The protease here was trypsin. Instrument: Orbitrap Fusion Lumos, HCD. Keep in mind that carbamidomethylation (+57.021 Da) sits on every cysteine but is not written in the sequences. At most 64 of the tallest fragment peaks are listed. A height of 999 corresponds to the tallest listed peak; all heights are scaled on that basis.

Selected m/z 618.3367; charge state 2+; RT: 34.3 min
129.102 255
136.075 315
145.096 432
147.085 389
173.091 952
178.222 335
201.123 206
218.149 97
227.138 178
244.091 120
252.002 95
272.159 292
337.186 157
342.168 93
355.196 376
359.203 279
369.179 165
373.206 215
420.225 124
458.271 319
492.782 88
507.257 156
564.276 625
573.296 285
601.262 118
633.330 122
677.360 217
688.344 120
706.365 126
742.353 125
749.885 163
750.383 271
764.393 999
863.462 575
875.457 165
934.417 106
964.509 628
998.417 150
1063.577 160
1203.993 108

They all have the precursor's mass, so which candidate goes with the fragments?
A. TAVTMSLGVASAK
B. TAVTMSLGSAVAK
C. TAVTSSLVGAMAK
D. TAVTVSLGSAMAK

D, TAVTVSLGSAMAK. In terms of matched b and y ions, the counts are 7 for A, 7 for B, 8 for C and 12 for D.

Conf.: 0.99
Identified fragments: 218.149 is y2; 420.225 is y4; 507.257 is y5; 564.276 is y6; 677.360 is y7; 764.393 is y8; 863.462 is y9; 964.509 is y10; 1063.577 is y11; 173.091 is b2; 272.159 is b3; 373.206 is b4; 129.102 is y1-H2O; 201.123 is y2-NH3; 355.196 is b4-H2O; 145.096 is a2
Another precursor seems to contribute: KKGGEVEFVSADQVDYM(ox)DVSPR/4 at m/z 618.80, with 359.203 is y3; 458.271 is y4; 573.296 is y5; 875.457 is b8; 998.417 is y8